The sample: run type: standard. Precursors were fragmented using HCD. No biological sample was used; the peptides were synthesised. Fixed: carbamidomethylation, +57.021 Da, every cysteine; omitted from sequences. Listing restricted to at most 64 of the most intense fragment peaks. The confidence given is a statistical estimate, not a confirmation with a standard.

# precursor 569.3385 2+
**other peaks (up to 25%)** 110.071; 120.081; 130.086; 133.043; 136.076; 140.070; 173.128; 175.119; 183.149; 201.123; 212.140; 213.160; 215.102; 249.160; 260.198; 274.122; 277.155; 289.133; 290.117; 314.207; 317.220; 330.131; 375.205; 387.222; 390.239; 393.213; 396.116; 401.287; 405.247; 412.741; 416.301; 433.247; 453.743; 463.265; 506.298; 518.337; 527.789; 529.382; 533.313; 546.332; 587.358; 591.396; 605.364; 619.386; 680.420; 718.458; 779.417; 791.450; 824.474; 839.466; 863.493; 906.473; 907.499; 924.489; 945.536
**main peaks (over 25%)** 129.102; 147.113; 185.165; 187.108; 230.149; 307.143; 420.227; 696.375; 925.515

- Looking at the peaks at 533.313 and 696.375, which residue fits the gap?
  The distance between the peaks is 163.062, which fits the residue mass of tyrosine (Y), 163.063.

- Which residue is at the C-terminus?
  The residue is lysine (K).

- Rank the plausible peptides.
  LVTKYILCK (prob. 99%)

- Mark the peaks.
  129.102: y1-H2O, 130.086: y1-NH3, 133.043: immonium C(cam), 136.076: immonium Y, 147.113: y1, 173.128: VT-CO internal, 185.165: a2, 201.123: VT internal, 212.140: TK-H2O internal, 213.160: b2, 230.149: TK internal, 249.160: YI-CO internal, 274.122: LC internal, 277.155: YI internal, 289.133: y2-H2O, 290.117: y2-NH3, 307.143: y2, 314.207: b3, 375.205: TKY-H2O internal, 390.239: YIL internal, 393.213: TKY internal, 405.247: KYI internal, 412.741: y6(2+), 420.227: y3, 463.265: y7(2+), 506.298: TKYI internal, 518.337: KYIL internal, 533.313: y4, 587.358: b5-H2O, 605.364: b5, 696.375: y5, 718.458: b6, 824.474: y6, 907.499: y7-H2O, 925.515: y7